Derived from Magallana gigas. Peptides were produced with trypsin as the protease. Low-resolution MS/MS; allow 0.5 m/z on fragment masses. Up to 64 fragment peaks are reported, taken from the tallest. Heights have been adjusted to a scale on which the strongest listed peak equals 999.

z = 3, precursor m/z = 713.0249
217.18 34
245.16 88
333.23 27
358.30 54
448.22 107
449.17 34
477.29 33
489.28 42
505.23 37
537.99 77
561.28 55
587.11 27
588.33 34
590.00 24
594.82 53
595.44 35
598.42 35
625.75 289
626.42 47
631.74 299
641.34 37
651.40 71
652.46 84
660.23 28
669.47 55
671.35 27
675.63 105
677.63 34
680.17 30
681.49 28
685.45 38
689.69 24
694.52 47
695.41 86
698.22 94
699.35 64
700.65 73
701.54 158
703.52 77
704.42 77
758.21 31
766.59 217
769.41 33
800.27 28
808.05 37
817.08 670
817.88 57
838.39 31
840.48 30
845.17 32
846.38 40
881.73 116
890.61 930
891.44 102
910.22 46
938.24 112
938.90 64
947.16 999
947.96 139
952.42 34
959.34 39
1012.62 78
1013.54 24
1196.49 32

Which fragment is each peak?
* 641.34 = y5
* 769.41 = y7
* 840.48 = y8
* 489.28 = y9(2+)
* 537.99 = y10(2+)
* 594.82 = y11(2+)
* 652.46 = y12(2+)
* 766.59 = y14(2+)
* 817.08 = y15(2+)
* 890.61 = y16(2+)
* 947.16 = y17(2+)
* 631.74 = y17(3+)
* 1012.62 = y18(2+)
* 245.16 = b2
* 358.30 = b3
* 505.23 = b4
* 695.41 = y6-NH3
* 938.24 = y17-H2O(2+)
* 625.75 = y17-H2O(3+)
* 217.18 = a2
* 675.63 = y18(3+) or b12-H2O(2+)
* 881.73 = y16-H2O(2+) or y16-NH3(2+)

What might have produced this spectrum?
{"IMLFTNNDNPHAGAPQLQR": "very high"}

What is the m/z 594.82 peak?
Identity of m/z 594.82: y11(2+) - the last 11 residues (NPHAGAPQLQR), charge 2+.

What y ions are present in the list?
y5, y7, y8, y9, y10, y11, y12, y14, y15, y16, y17 and y18.

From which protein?
DNA helicase (A0A8W8NM60), residues 175 to 193 (shared; other genes: 3).